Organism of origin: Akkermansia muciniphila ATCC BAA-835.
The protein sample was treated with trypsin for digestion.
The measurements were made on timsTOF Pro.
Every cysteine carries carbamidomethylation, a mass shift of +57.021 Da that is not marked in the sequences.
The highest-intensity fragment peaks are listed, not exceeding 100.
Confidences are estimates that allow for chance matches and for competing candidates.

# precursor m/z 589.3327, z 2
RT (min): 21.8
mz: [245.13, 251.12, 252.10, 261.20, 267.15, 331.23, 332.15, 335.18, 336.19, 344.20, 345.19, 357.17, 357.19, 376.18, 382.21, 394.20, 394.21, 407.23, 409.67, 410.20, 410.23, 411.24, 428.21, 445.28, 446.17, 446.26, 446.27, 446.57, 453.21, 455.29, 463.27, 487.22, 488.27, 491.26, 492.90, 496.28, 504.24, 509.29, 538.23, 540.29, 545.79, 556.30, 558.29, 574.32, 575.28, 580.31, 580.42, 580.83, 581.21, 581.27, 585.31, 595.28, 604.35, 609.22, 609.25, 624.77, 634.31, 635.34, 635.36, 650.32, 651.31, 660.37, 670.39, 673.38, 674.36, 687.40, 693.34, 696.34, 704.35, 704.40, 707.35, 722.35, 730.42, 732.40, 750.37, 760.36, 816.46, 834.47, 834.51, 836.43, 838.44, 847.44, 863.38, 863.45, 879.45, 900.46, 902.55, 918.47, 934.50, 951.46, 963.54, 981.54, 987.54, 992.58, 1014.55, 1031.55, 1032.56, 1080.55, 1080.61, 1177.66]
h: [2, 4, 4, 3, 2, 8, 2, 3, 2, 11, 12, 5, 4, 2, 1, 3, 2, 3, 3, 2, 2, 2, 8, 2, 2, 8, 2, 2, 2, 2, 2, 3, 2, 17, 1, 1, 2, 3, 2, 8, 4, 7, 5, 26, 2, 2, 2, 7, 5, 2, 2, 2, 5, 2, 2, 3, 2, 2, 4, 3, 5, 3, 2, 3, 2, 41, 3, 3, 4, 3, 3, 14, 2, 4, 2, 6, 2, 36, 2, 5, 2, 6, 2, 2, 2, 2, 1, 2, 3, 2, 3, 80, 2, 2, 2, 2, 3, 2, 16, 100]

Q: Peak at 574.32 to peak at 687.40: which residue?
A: gap=113.08; residue=leucine or isoleucine (L/I); residue mass=113.08

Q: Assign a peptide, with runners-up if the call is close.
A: PVFFIQDAIK
Probability: 99%

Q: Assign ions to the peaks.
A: y3 = 331.23 | b3 = 344.20 | internal VFF = 394.21 | internal IQDA = 428.21 | y4 = 446.26 | a4 = 463.27 | b4 = 491.26 | internal FIQD = 504.24 | y5-H2O = 556.30 | y5 = 574.32 | prec-NH3 2+ = 580.83 | b5 = 604.35 | y6 = 687.40 | b6 = 732.40 | y7-H2O = 816.46 | y7 = 834.47 | b7 = 847.44 | b8-H2O = 900.46 | b8 = 918.47 | y8-H2O = 963.54 | y8 = 981.54 | b9 = 1031.55 | y9 = 1080.61 | prec = 1177.66

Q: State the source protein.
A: Catalase (Amuc_2070, B2UPA8), residues 202 to 211.

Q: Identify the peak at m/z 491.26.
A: m/z 491.26 corresponds to b4, i.e. the first 4 residues (PVFF), charge 1+.

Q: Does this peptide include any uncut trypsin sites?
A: None were missed.

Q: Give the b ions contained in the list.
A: b3, b4, b5, b6, b7, b8 and b9.